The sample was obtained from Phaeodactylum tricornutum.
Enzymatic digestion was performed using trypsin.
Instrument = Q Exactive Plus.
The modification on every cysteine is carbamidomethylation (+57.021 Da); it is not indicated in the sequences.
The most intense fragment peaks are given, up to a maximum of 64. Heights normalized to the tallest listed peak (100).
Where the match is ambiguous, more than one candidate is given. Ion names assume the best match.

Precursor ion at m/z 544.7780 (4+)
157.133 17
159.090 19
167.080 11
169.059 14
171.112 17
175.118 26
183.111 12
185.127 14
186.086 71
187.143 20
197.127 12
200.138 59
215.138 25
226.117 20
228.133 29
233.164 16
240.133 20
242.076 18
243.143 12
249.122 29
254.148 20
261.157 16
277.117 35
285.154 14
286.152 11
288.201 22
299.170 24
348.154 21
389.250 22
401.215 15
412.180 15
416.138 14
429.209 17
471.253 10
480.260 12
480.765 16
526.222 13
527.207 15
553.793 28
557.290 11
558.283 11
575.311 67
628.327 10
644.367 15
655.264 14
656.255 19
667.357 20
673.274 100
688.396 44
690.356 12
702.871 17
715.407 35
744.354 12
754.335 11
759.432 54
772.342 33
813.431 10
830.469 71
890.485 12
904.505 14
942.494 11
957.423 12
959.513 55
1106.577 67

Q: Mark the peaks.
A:
m/z 389.250: y3+ +NKK
m/z 575.311: y5+ +GE
m/z 688.396: y6+ +L
m/z 759.432: y7+ +A
m/z 830.469: y8+ +A
m/z 959.513: y9+ +E
m/z 480.260: y9++
m/z 1106.577: y10+ +F
m/z 553.793: y10++
m/z 667.357: y12++ +NI
m/z 702.871: y13++ +A
m/z 429.209: b4+
m/z 673.274: b6+ +DE
m/z 772.342: b7+ +V
m/z 957.423: b9+ +AN
m/z 558.283: y5-NH3+
m/z 471.253: y9-H2O++
m/z 240.133: b2-H2O+
m/z 412.180: b4-NH3+
m/z 526.222: b5-H2O+
m/z 527.207: b5-NH3+
m/z 655.264: b6-H2O+
m/z 656.255: b6-NH3+
m/z 754.335: b7-H2O+
m/z 401.215: a4+
m/z 157.133: int. AL-CO
m/z 171.112: int. VA
m/z 185.127: int. AL
m/z 186.086: int. AN
m/z 200.138: int. NI-CO
m/z 228.133: int. NI
m/z 233.164: int. IF-CO
m/z 243.143: int. NK
m/z 249.122: int. FE-CO
m/z 261.157: int. IF
m/z 277.117: int. FE
m/z 285.154: int. VAN
m/z 299.170: int. ANI
m/z 348.154: int. FEA
m/z 416.138: int. EGND

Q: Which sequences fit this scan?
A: KEGNDEVANIFEAALGENKK
Est. probability: 99%

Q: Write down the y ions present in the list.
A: y3, y5, y6, y7, y8, y9, y10, y12 and y13.